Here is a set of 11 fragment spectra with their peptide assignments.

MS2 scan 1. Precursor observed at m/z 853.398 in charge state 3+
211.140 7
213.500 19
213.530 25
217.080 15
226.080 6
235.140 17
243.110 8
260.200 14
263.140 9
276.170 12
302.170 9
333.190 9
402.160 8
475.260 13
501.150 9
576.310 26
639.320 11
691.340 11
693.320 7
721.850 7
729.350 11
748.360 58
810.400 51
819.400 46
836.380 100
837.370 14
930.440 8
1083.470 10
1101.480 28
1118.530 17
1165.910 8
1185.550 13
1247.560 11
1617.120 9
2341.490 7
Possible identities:
1. SEGQLNGETNAPIEGNQAGDTAASAR - strong
Modified residues: none; Calculated monoisotopic mass: 2557.1641 Da; Intensity explained: 44%
Peaks accounted for:
333.190  y3
475.260  y5
576.310  y6
691.340  y7
748.360  y8
819.400  y9
1118.530  y12
1247.560  y13
729.350  y15^2
217.080  b2
402.160  b4
1101.480  b11
930.440  y10-NH3
1083.470  b11-H2O
243.110  int(NQ)

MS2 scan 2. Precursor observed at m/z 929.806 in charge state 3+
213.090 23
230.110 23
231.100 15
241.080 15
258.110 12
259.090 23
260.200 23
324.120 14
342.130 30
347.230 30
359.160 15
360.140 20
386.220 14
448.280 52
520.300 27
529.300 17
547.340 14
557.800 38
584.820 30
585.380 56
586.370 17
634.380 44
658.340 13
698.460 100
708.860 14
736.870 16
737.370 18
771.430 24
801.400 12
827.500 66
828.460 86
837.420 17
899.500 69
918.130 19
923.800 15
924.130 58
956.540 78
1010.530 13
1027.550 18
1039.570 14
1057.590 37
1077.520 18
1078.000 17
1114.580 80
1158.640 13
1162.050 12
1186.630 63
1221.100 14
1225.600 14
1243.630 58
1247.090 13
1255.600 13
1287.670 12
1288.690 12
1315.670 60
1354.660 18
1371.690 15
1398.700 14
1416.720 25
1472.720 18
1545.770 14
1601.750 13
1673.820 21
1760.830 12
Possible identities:
1. RLTTIIEETEETQESQAGHSVTSLK - very strong
Modified residues: none; Calculated monoisotopic mass: 2786.3934 Da; Intensity explained: 88%
Peaks accounted for:
260.200  y2
347.230  y3
448.280  y4
547.340  y5
634.380  y6
771.430  y7
386.220  y7^2
828.460  y8
899.500  y9
1027.550  y10
1114.580  y11
557.800  y11^2
1243.630  y12
1371.690  y13
1472.720  y14
736.870  y14^2
1601.750  y15
801.400  y15^2
585.380  b5
698.460  b6
827.500  b7
956.540  b8
1057.590  b9
529.300  b9^2
1186.630  b10
1315.670  b11
658.340  b11^2
1416.720  b12
708.860  b12^2
1673.820  b14
837.420  b14^2
1760.830  b15
1077.520  b19^2
1221.100  b22^2
1010.530  y10-NH3
1225.600  y12-H2O
1354.660  y13-NH3
1039.570  b9-H2O
520.300  b9-H2O^2
584.820  b10-H2O^2
1398.700  b12-H2O
1162.050  b21-NH3^2
1255.600  b23-H2O^2
1158.640  a10
923.800  parent-H2O^3
924.130  parent-NH3^3
231.100  int(ET)
258.110  int(QE)
342.130  int(EET-H2O)
360.140  int(EET)
737.370  y14^2 isotope

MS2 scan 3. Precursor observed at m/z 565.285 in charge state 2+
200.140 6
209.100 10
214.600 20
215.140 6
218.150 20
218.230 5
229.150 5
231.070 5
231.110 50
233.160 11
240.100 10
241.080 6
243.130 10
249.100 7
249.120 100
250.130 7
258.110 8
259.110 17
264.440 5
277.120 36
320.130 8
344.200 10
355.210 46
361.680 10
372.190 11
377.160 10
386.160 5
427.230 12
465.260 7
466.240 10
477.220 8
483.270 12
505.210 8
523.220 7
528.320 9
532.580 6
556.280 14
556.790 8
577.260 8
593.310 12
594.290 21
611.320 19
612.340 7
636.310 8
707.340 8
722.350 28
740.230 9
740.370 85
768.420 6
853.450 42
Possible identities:
1. EFIEQQHAK - very strong
Modified residues: none; Calculated monoisotopic mass: 1128.5564 Da; Intensity explained: 64%
Peaks accounted for:
218.150  y2
355.210  y3
483.270  y4
611.320  y5
740.370  y6
853.450  y7
427.230  y7^2
277.120  b2
200.140  y2-H2O
465.260  y4-H2O
466.240  y4-NH3
594.290  y5-NH3
722.350  y6-H2O
361.680  y6-H2O^2
259.110  b2-H2O
372.190  b3-H2O
249.120  a2
556.280  parent-H2O^2
240.100  int(EQ-H2O)
258.110  int(EQ)

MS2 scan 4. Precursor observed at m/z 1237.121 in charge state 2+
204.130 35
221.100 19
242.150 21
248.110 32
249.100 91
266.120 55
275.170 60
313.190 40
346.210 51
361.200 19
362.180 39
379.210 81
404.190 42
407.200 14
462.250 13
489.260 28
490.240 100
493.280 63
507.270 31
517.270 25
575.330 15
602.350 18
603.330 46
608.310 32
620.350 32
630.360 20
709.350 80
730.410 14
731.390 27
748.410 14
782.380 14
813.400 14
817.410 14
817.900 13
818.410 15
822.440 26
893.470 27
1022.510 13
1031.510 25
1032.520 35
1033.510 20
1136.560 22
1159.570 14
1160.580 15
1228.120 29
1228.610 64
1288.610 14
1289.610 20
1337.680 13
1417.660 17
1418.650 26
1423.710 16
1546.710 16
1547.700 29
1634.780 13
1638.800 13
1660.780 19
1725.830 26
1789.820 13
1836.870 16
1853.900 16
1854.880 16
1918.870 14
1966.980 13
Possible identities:
1. QHLQIQSSQSSLNEAITDFAAGK - very strong
Modified residues: none; Calculated monoisotopic mass: 2472.2245 Da; Intensity explained: 74%
Peaks accounted for:
275.170  y3
346.210  y4
493.280  y5
608.310  y6
709.350  y7
822.440  y8
893.470  y9
1022.510  y10
1136.560  y11
1423.710  y14
1638.800  y16
1725.830  y17
1853.900  y18
1966.980  y19
266.120  b2
379.210  b3
507.270  b4
620.350  b5
748.410  b6
1337.680  b12
1836.870  y18-NH3
248.110  b2-H2O
249.100  b2-NH3
361.200  b3-H2O
362.180  b3-NH3
489.260  b4-H2O
490.240  b4-NH3
602.350  b5-H2O
603.330  b5-NH3
730.410  b6-H2O
731.390  b6-NH3
818.410  b7-NH3
1032.520  b9-H2O
1033.510  b9-NH3
782.380  b14-NH3^2
1634.780  b15-NH3
817.410  b15-H2O^2
817.900  b15-NH3^2
1228.120  parent-H2O^2
1228.610  parent-NH3^2
242.150  int(LQ)

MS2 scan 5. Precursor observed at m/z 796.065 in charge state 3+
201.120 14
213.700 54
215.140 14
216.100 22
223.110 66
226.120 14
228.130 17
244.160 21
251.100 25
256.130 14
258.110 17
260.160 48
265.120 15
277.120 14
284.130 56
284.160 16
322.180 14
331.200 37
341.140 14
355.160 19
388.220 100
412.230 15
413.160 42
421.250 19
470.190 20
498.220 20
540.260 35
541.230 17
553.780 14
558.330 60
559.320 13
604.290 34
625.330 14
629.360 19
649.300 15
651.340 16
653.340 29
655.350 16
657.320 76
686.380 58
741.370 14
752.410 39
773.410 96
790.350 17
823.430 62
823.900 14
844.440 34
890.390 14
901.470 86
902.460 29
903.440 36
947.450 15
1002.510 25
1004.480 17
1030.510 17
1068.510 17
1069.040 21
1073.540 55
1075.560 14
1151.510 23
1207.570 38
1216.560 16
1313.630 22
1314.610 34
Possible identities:
1. YSPAYAHLVAPGEEGASGAGLGPSK - very strong
Modified residues: none; Calculated monoisotopic mass: 2385.1601 Da; Intensity explained: 51%
Peaks accounted for:
331.200  y3
388.220  y4
558.330  y6
629.360  y7
686.380  y8
773.410  y9
844.440  y10
901.470  y11
1030.510  y12
1216.560  y14
1313.630  y15
657.320  y15^2
251.100  b2
790.350  b7
903.440  b8
1002.510  b9
1073.540  b10
223.110  a2
226.120  int(APG)
256.130  int(SPA)
258.110  int(EGA)
355.160  int(APGE)
470.190  int(PGEEG)
653.340  int(PAYAHL)

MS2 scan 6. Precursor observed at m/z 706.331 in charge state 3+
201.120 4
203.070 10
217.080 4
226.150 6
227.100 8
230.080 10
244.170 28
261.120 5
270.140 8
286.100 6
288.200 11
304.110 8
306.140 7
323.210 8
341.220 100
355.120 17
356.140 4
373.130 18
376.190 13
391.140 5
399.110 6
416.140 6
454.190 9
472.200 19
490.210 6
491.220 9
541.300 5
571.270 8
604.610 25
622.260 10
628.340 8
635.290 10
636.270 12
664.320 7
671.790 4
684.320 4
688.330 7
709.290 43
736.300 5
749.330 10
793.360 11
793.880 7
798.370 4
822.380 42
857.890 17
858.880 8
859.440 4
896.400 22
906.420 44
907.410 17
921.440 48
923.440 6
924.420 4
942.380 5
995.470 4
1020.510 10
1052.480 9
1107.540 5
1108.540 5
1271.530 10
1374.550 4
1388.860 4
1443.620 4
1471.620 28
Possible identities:
1. TGFPEEEGREDLTDAEPPK - strong
Modified residues: none; Calculated monoisotopic mass: 2115.9597 Da; Intensity explained: 32%
Peaks accounted for:
244.170  y2
341.220  y3
541.300  y5
664.320  y12^2
793.360  y14^2
857.890  y15^2
906.420  y16^2
604.610  y16^3
306.140  b3
323.210  y3-H2O
671.790  b12-H2O^2
1443.620  b13-H2O

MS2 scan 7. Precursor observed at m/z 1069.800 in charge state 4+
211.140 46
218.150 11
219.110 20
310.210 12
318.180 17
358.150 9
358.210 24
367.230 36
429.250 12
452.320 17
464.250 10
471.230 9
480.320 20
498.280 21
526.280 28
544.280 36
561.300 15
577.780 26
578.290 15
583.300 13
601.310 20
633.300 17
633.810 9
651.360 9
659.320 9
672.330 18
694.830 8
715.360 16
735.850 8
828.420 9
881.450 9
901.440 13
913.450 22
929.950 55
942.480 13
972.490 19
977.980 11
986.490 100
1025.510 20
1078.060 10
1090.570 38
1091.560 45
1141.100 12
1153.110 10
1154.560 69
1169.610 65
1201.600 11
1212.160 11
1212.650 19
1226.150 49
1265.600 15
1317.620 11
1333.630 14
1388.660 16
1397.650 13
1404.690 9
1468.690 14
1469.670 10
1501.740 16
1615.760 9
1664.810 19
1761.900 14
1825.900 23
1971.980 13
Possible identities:
1. AFVAHGGTNGIYEAIYHGIPIVGIPLFADQPDNINHM[Oxidation]VAK - very strong
Modified residues: oxidation on M37; Calculated monoisotopic mass: 4275.1575 Da; Intensity explained: 76%
Peaks accounted for:
218.150  y2
464.250  y4
601.310  y5
715.360  y6
942.480  y8
1154.560  y10
577.780  y10^2
1397.650  y12
1468.690  y13
1615.760  y14
1825.900  y16
913.450  y16^2
1153.110  y21^2
219.110  b2
318.180  b3
526.280  b5
583.300  b6
1025.510  b11
1317.620  b13
659.320  b13^2
1388.660  b14
694.830  b14^2
1501.740  b15
1664.810  b16
901.440  b17^2
929.950  b18^2
1971.980  b19
986.490  b19^2
1091.560  b21^2
1141.100  b22^2
1169.610  b23^2
1226.150  b24^2
651.360  y6-CH4SO
1090.570  y10-CH4SO
1265.600  y11-NH3
633.300  y11-NH3^2
1404.690  y13-CH4SO
1761.900  y16-CH4SO
881.450  y16-CH4SO^2
977.980  b19-NH3^2
498.280  a5
358.150  int(YHG)
429.250  int(PLFA)
480.320  int(PIVGI)
544.280  int(PLFAD)

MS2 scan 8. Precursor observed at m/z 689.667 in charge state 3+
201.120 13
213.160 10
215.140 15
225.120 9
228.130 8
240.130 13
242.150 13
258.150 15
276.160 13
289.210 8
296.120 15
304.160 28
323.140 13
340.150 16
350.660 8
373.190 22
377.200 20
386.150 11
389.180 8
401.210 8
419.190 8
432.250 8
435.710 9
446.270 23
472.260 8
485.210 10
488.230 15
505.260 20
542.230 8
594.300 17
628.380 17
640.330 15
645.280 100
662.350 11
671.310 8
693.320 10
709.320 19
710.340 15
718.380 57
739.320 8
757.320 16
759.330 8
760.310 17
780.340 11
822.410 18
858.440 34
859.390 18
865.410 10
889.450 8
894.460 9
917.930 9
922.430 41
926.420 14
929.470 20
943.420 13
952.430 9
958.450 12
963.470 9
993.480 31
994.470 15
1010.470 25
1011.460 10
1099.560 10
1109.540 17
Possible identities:
1. MTVVNHQAEVVVDPEDER - strong
Modified residues: none; Calculated monoisotopic mass: 2065.9739 Da; Intensity explained: 24%
Peaks accounted for:
304.160  y2
419.190  y3
645.280  y5
323.140  y5^2
760.310  y6
859.390  y7
958.450  y8
693.320  y12^2
1010.470  b9
1109.540  b10

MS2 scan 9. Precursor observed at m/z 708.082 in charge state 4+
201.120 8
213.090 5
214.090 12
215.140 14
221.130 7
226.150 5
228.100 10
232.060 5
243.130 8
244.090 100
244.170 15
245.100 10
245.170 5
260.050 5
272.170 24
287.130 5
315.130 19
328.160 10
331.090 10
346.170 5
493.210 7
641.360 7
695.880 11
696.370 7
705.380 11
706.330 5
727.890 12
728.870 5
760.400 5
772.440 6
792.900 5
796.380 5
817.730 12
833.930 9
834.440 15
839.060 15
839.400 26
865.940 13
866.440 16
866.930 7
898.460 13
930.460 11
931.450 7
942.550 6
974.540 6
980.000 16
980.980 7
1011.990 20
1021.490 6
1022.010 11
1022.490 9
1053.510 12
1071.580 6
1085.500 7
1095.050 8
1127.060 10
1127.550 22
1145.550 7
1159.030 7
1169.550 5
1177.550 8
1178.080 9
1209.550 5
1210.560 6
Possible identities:
1. DAGAPTFM[Oxidation]YEFEYRPSFVSAM[Oxidation]RPK - strong
Modified residues: oxidation on M8 and oxidation on M21; Calculated monoisotopic mass: 2828.2938 Da; Intensity explained: 46%
Peaks accounted for:
244.170  y2
705.380  y6
727.890  y12^2
865.940  y14^2
930.460  y15^2
1011.990  y16^2
1085.500  y17^2
1159.030  y18^2
1209.550  y19^2
839.060  y20^3
244.090  b3
315.130  b4
974.540  y9-CH4SO
695.880  y12-CH4SO^2
898.460  y15-CH4SO^2
1053.510  y17-CH4SO^2
493.210  int(PTFM[Oxidation])
839.400  y20^3 isotope
866.440  y14^2 isotope

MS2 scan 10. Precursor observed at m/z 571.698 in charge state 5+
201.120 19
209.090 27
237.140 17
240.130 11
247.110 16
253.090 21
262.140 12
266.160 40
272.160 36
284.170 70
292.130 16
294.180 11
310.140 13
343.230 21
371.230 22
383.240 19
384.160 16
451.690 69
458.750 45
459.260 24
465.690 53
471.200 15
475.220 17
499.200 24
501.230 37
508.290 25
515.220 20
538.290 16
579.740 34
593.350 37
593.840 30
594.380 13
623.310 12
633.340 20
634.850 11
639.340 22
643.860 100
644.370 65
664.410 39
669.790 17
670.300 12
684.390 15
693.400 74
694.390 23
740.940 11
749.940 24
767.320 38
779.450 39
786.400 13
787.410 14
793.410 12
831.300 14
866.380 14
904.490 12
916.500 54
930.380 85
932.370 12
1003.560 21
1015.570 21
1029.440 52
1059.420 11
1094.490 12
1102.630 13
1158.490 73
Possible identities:
1. VM[Oxidation]DHPGNYVEPTIVTGLVHDAPIVHK - very strong
Modified residues: oxidation on M2; Calculated monoisotopic mass: 2853.4483 Da; Intensity explained: 65%
Peaks accounted for:
284.170  y2
383.240  y3
664.410  y6
779.450  y7
916.500  y8
458.750  y8^2
1015.570  y9
508.290  y9^2
593.350  y11^2
643.860  y12^2
693.400  y13^2
749.940  y14^2
247.110  b2
499.200  b4
767.320  b7
384.160  b7^2
930.380  b8
465.690  b8^2
1029.440  b9
515.220  b9^2
1158.490  b10
579.740  b10^2
266.160  y2-H2O
634.850  y12-H2O^2
684.390  y13-H2O^2
740.940  y14-H2O^2
904.490  y17-H2O^2
866.380  b8-CH4SO
1094.490  b10-CH4SO
669.790  b12-H2O^2
471.200  a4
272.160  int(TGL)
371.230  int(IVTG)

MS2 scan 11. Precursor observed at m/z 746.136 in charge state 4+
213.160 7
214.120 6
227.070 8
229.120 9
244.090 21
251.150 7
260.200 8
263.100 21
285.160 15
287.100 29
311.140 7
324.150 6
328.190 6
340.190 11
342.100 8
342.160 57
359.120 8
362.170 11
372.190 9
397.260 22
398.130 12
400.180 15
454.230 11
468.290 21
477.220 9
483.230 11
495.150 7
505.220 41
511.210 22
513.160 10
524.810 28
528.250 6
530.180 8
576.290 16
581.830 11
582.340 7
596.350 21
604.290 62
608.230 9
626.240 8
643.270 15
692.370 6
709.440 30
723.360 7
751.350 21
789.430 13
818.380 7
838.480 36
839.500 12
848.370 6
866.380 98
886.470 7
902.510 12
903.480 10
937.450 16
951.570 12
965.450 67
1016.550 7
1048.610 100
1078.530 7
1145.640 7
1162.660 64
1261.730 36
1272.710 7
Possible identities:
1. GHFYVFDVLDQDGNIVNPLEIQAHLK - very strong
Modified residues: none; Calculated monoisotopic mass: 2980.5083 Da; Intensity explained: 76%
Peaks accounted for:
260.200  y2
397.260  y3
468.290  y4
596.350  y5
709.440  y6
838.480  y7
951.570  y8
1048.610  y9
524.810  y9^2
1162.660  y10
581.830  y10^2
1261.730  y11
342.160  b3
505.220  b4
604.290  b5
751.350  b6
866.380  b7
965.450  b8
483.230  b8^2
1078.530  b9
1145.640  y10-NH3
886.470  y16-NH3^2
324.150  b3-H2O
848.370  b7-H2O
576.290  a5
723.360  a6
213.160  int(VL)
214.120  int(VN)
229.120  int(LD)
251.150  int(HL)
287.100  int(DGN)
311.140  int(FY)
328.190  int(DVL)
340.190  int(PLE)
359.120  int(DQD)
362.170  int(VFD)
400.180  int(DGNI)
454.230  int(NPLE)

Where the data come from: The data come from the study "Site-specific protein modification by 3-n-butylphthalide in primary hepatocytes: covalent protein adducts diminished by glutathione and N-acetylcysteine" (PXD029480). Sample species: Rattus norvegicus. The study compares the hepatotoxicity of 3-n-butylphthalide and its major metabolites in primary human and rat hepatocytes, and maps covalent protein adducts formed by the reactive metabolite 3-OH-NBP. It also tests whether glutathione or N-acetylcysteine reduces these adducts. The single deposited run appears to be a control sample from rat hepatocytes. Cleavage enzyme: trypsin. The instrument in this experiment was Q Exactive HF-X.